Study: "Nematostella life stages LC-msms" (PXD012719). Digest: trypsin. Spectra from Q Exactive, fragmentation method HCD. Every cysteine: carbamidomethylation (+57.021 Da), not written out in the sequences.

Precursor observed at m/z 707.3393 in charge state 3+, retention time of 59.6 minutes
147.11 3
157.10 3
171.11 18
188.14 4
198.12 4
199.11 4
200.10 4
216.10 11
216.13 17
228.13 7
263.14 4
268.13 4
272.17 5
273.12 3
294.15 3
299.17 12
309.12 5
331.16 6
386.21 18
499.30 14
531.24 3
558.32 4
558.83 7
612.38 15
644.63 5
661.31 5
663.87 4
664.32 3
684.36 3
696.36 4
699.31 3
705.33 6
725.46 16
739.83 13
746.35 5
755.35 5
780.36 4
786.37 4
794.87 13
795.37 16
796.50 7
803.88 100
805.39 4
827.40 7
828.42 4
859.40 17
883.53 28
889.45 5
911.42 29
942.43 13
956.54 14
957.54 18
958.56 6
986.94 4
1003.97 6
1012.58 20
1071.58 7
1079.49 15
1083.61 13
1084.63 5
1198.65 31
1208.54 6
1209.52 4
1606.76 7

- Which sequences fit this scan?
    LGQSQPTSLEHDMETYRK (high, 99%)

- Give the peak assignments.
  [(147.11, "y1"), (696.36, "y5"), (827.40, "y6"), (942.43, "y7"), (1079.49, "y8"), (1208.54, "y9"), (661.31, "y10++"), (755.35, "y12++"), (1606.76, "y13"), (803.88, "y13++"), (911.42, "y15++"), (1003.97, "y17++"), (171.11, "b2"), (299.17, "b3"), (386.21, "b4"), (531.24, "y8-H2O++"), (746.35, "y12-H2O++"), (794.87, "y13-H2O++"), (795.37, "y13-NH3++"), (859.40, "y14-NH3++"), (199.11, "PT internal"), (216.10, "QS internal"), (273.12, "GQS internal")]
Apparently also in the isolation window: SKDAESALLINPR [z=2] - b2 216.13, y2 272.17, b3 331.16, y4 499.30, y5 612.38, y6 725.46, y7 796.50, y8 883.53, y9 1012.58, y10 1083.61